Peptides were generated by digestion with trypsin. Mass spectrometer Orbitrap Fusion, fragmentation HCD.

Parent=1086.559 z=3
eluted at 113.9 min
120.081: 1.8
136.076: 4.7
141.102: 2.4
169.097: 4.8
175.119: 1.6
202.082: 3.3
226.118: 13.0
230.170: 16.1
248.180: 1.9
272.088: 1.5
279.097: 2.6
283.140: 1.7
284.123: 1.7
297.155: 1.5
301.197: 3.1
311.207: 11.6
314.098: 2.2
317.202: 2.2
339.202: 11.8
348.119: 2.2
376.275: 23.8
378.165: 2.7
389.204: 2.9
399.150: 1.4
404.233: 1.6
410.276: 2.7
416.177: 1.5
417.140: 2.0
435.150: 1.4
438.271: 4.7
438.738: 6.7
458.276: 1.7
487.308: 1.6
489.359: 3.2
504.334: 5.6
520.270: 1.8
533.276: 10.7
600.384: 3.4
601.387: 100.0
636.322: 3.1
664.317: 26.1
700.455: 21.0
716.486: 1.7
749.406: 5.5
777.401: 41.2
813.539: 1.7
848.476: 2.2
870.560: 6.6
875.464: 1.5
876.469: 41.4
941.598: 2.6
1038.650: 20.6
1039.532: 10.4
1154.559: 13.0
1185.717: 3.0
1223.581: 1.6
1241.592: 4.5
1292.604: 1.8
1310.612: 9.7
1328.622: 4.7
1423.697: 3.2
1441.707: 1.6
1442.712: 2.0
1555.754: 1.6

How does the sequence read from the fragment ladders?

The precursor m/z of 1086.559 at charge 3+ translates to a neutral mass of 3256.655 Da.

y series, C-terminal end first, starting from the mass of water plus a proton (19.018):
y1 376.275: +357.257 = K(+229.16)
y2 504.334: +128.059 = Q
y3 601.387: +97.053 = P
y4 700.455: +99.068 = V
y5 813.539: +113.084 = L/I
y6 870.560: +57.021 = G
y7 941.598: +71.038 = A
y8 1038.650: +97.052 = P
y9 1185.717: +147.067 = F
Between the last y ion and the whole peptide (MH+): 2071.95 = a stretch of undetermined residues

b-ion series, N-terminus onward, starting at 1.007 (a proton):
b1 317.202: +316.195 = S with the terminal +229.16
b2 404.233: +87.031 = S
b3 533.276: +129.043 = E
b4 664.317: +131.041 = M
b5 777.401: +113.084 = L/I
b6 876.469: +99.068 = V
b7 1039.532: +163.063 = Y
b8 1154.559: +115.027 = D
b9 1241.592: +87.033 = S
b10 1328.622: +87.030 = S
b11 1441.707: +113.085 = L/I
b12 1555.754: +114.047 = N

Joining the ladders at b 1555.754 and y 1185.717: 517.20 = a stretch of undetermined residues

Together the steps give (tmt)-SSEMLVYDSSLN[517.20]FPAGLVPQK(tmt), with each open stretch written as its mass. L stands for leucine or isoleucine, which have the same mass.

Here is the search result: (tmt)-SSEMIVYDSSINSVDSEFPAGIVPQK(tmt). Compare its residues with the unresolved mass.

SVDSE accounts for the 517.20 gap (calc. 517.202).
Peptide mass: 3256.658 Da (calculated).

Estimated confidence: high, 99%
Assigned peaks: y1 = 376.275; y2 = 504.334; y3 = 601.387; y3²⁺ = 301.197; y4 = 700.455; y5 = 813.539; y6 = 870.560; y7 = 941.598; y8 = 1038.650; y9 = 1185.717; b1 = 317.202; b2 = 404.233; b3 = 533.276; b4 = 664.317; b5 = 777.401; b6 = 876.469; b7 = 1039.532; b8 = 1154.559; b9 = 1241.592; b10 = 1328.622; b11 = 1441.707; b12 = 1555.754; y2-NH3 = 487.308; b9-H2O = 1223.581; b10-H2O = 1310.612; b11-H2O = 1423.697; a4 = 636.322; a5 = 749.406; a6 = 848.476; int. PA-CO = 141.102; int. PA = 169.097; int. NS = 202.082; int. PQ = 226.118; int. YD = 279.097; int. PAGI = 339.202; int. VYD = 378.165; int. NSVD = 416.177; int. IVPQ = 438.271; imm. F = 120.081; imm. Y = 136.076; whole tag = 230.170; b11+i = 1442.712